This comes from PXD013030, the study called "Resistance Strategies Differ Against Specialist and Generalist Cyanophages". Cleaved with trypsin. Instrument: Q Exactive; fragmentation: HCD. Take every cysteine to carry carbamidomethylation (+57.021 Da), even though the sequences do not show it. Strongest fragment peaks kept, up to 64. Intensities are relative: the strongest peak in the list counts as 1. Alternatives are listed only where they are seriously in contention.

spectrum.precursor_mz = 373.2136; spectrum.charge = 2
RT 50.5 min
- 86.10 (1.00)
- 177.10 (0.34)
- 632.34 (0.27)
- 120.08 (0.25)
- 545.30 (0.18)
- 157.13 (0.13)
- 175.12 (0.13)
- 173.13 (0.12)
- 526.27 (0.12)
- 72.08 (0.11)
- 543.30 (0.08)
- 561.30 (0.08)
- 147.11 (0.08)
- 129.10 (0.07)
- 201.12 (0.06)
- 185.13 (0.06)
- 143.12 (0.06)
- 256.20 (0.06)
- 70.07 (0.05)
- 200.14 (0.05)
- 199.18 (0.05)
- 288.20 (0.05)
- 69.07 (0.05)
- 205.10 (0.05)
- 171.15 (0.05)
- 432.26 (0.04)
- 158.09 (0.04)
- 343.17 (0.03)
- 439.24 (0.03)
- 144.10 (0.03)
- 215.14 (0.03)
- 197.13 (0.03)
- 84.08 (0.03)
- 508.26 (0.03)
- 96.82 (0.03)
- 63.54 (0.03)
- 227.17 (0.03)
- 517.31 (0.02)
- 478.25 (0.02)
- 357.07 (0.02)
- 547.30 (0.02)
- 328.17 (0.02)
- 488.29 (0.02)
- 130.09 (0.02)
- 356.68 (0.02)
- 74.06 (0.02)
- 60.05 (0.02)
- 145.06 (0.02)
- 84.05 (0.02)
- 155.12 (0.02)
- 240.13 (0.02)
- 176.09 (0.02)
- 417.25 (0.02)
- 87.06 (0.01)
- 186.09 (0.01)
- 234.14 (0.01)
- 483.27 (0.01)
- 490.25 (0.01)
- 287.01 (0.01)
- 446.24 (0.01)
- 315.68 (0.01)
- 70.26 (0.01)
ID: ISGALER, 98%
PTMs: none
Chemical formula: C31H56N10O11
Calculated mass: 744.4130 Da
Error: -0.5 ppm
Explained intensity: 48%
Cleavages seen: 5 of 6
Ion assignments: 86.10 is Imm-L/I, 632.34 is y6, 545.30 is y5, 157.13 is internal AL-CO, 175.12 is y1, 173.13 is a2, 201.12 is b2, 185.13 is internal AL, 158.09 is y1-NH3, 488.29 is y4, 60.05 is Imm-S, 145.06 is internal SG, 84.05 is Imm-E-H2O, 240.13 is b3-H2O, 417.25 is y3